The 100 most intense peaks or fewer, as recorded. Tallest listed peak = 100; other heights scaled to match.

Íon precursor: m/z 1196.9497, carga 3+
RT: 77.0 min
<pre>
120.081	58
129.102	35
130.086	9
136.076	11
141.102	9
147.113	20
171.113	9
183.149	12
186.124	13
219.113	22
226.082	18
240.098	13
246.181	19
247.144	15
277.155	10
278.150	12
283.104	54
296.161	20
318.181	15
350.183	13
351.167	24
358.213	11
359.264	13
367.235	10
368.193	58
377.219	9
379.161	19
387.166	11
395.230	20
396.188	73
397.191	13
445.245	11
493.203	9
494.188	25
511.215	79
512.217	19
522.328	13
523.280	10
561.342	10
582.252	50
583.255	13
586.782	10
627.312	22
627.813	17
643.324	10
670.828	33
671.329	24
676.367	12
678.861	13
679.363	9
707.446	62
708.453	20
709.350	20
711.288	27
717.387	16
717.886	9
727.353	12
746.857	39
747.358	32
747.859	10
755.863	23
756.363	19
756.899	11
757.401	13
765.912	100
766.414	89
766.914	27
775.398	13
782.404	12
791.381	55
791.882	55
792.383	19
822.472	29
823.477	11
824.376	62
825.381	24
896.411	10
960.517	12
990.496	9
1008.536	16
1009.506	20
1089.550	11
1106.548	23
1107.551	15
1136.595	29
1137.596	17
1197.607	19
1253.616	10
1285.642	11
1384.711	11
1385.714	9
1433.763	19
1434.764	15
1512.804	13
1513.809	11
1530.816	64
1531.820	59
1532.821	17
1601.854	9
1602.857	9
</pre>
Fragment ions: 765.912 -> y15^2 | 766.414 -> y15^2 M+1 | 511.215 -> b5 | 396.188 -> b4 | 1530.816 -> y15 | 707.446 -> y6 | 1531.820 -> y15 M+1 | 368.193 -> a4 | 120.081 -> immonium F | 791.882 -> b16-H2O^2 M+1 | 791.381 -> b16-H2O^2 | 283.104 -> b3 | 582.252 -> b6 | 129.102 -> y1-H2O | 670.828 -> b13^2 | 1136.595 -> y11 | 822.472 -> y7 | 711.288 -> b7 | 766.914 -> y15^2 M+2 | 494.188 -> b5-NH3 | 671.329 -> b13^2 M+1 | 1106.548 -> b11 | 755.863 -> b15-H2O^2 | 627.312 -> b12^2 | 219.113 -> internal FA | 708.453 -> y6 M+1 | 296.161 -> internal PPT | 395.230 -> internal PPTV | 147.113 -> y1 | 246.181 -> y2 | 792.383 -> b16-H2O^2 M+2 | 379.161 -> b4-NH3 | 756.363 -> b15-H2O^2 M+1 | 1433.763 -> y14 | 512.217 -> b5 M+1 | 226.082 -> b2 | 1137.596 -> y11 M+1 | 1532.821 -> y15 M+2 | 627.813 -> b12^2 M+1 | 1008.536 -> y9 | 717.387 -> y14^2 | 247.144 -> internal VF | 318.181 -> internal AVF | 1434.764 -> y14 M+1 | 1107.551 -> b11 M+1 | 522.328 -> y4 | 757.401 -> y15-NH3^2 | 1512.804 -> y15-H2O | 583.255 -> b6 M+1 | 186.124 -> internal GK | 397.191 -> b4 M+1 | 359.264 -> y3 | 278.150 -> internal PPT-H2O | 756.899 -> y15-H2O^2 | 445.245 -> internal PIFS | 1513.809 -> y15-H2O M+1 | 358.213 -> internal PIF | 823.477 -> y7 M+1 | 136.076 -> immonium Y | 1253.616 -> b12 | 277.155 -> internal YL | 896.411 -> b9 | 493.203 -> b5-H2O | 717.886 -> y14^2 M+1 | 130.086 -> y1-NH3 | 1602.857 -> y16 M+1 | 171.113 -> internal GI | 1601.854 -> y16
Rank 1: [-17.0265]-QNGIDAEGKPIFSSTAAVFAAPPTVGAGEDGKYLVK (very strong, 99%)
Modifications: cyclisation to pyroglutamate on the N-terminus | Formula: C162H250N40O52 | Theoretical neutral mass: 3587.8148 Da | Error: +3.5 ppm | Intensity explained: 78% | Backbone bonds with an ion: 21 of 35 | Species: Treponema denticola | Residues the ladder does not order: Q1-N2, G8-K9, P10-I11, S14-A20, P23-V25, G26-A27, G28-E29, G31-K32

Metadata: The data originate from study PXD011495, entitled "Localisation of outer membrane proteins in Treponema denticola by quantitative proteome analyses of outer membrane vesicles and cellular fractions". The specimen is from Treponema denticola ATCC 35405. Sample details: strain: ATCC 35405. Protein digestion was performed with trypsin. Setup: Q Exactive, HCD.